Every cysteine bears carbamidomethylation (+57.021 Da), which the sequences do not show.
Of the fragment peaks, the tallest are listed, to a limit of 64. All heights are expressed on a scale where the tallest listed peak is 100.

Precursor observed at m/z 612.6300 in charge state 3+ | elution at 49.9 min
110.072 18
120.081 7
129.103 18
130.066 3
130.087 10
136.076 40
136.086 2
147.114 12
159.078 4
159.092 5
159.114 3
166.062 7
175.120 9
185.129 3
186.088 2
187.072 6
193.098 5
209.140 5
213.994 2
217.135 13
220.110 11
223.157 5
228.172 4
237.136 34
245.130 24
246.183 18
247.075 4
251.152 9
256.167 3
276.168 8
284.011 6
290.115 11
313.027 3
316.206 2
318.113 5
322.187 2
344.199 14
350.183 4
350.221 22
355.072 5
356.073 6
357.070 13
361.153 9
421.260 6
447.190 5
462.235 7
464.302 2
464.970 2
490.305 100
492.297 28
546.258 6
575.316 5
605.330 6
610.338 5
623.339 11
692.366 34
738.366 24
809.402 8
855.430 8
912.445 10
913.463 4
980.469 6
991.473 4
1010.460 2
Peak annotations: 147.114 y1 +K, 246.183 y2 +V, 490.305 y4 +PF, 605.330 y5 +D, 692.366 y6 +S, 855.430 y7 +Y, 912.445 y8 +G, 237.136 b2 +VH, 350.221 b3 +L, 421.260 b4 +A, 492.297 b5 +A, 623.339 b6 +M, 738.366 b7 +D, 809.402 b8 +A, 129.103 y1-H2O, 130.087 y1-NH3, 228.172 y2-H2O, 1010.460 y9-NH3, 209.140 a2, 464.302 a5, 159.078 int. DA-CO, 185.129 int. LA, 187.072 int. DA, 217.135 int. PF-CO, 223.157 int. HL-CO, 245.130 int. PF, 247.075 int. MD, 251.152 int. HL, 256.167 int. LAA, 318.113 int. AMD, 322.187 int. HLA, 344.199 int. PFV, 447.190 int. SDPF, 110.072 imm H, 120.081 imm F, 136.076 imm Y
Candidate: VHLAAMDAN(deam)GYSDPFVK
Chance of being right: 85%
Other contenders: VHLAAMDANGYSDPFVK picked at isotope +1 (confidence 10%)
A deamidated peptide is hard to tell from a heavier isotope of the unmodified one.
Modifications: deamidation on N9
Mass error: +6.6 ppm
Intensity explained: 77%
Protein: Rabphilin-3A (RPH3A, Q9Y2J0)
Residues: 575-591
Protein's organism: Homo sapiens
Order not fixed by the main ion series: V1-H2, P14-F15

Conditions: The analysed material came from Homo sapiens. How were the ions fragmented? By HCD.